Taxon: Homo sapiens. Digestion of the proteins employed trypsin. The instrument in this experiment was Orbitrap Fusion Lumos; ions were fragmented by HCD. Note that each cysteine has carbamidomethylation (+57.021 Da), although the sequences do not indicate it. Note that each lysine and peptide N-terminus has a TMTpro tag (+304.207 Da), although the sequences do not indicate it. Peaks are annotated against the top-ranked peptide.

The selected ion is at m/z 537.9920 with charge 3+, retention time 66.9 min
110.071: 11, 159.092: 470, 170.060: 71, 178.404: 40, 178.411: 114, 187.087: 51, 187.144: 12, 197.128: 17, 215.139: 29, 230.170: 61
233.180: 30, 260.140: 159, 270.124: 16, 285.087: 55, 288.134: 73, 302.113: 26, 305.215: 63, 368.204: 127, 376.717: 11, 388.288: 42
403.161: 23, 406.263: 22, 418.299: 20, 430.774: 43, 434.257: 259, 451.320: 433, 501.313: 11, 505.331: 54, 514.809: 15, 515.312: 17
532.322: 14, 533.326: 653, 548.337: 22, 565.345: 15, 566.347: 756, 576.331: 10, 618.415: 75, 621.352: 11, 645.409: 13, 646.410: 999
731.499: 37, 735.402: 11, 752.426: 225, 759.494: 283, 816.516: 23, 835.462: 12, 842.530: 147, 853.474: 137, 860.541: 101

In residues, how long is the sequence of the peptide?
Residues: 8.

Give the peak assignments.
imm(W) at 159.09; internal-IT-CO at 187.14; internal-IT-H2O at 197.13; internal-IT at 215.14; internal-TW-CO at 260.14; internal-TW-H2O at 270.12; internal-TW at 288.13; internal-WD at 302.11; whole tag at 305.22; y3-NH3++ at 368.20; y3++ at 376.72; internal-TWD at 403.16; a1+ at 406.26; b1+ at 434.26; y1+ at 451.32; a2+ at 505.33; b2-H2O+ at 515.31; b2+ at 533.33; y2-H2O+ at 548.34; y2+ at 566.35; a3+ at 618.42; b3+ at 646.41; a4+ at 731.50; y3-NH3+ at 735.40; y3+ at 752.43; b4+ at 759.49; y4-H2O+ at 835.46; b5-H2O+ at 842.53; y4+ at 853.47; b5+ at 860.54

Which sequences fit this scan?
EVLITWDK
Confidence: 0.99